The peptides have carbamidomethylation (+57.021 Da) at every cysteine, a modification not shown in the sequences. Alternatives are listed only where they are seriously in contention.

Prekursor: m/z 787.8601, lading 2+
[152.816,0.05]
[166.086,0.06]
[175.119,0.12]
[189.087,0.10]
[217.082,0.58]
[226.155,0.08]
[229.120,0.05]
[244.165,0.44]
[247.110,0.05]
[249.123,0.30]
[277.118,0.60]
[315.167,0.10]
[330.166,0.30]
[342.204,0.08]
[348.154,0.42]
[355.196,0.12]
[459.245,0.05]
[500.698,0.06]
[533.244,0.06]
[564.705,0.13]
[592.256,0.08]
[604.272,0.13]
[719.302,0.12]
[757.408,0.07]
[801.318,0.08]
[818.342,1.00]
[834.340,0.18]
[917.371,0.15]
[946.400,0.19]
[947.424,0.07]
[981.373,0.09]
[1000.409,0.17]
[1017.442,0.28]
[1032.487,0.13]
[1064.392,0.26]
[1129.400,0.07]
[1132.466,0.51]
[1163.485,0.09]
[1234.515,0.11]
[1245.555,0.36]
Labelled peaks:
  818.342 y6
  217.082 b2
  1132.466 y9
  1245.555 y10
  330.166 b3
  1017.442 y8
  946.400 y7
  1000.409 y8-NH3
  175.119 y1
  189.087 a2
  342.204 internal-ILD
  592.256 y4
  801.318 y6-NH3
  229.120 internal-LD
Likeliest peptide: SEILDAQPEECQR
Conf.: very high, 99%
Other candidates: -
Formula: C63H103N19O26S
Source protein: Thiamine-monophosphate kinase (thiL, Q1LIV7)
Protein's organism: Cupriavidus metallidurans
Precursor neutral mass: 1573.706 Da

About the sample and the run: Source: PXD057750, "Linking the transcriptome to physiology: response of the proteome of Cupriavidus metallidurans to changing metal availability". The sample comes from Cupriavidus metallidurans CH34. Ultrasonication, ultracentrifugation into soluble and membrane fractions, SP3 digestion with trypsin/Lys-C, C18 cleanup; 180 min nanoLC gradient, Orbitrap Exploris 480 with FAIMS, label-free. Protease used: trypsin. Instrument = Orbitrap Exploris 480; fragmentation = HCD.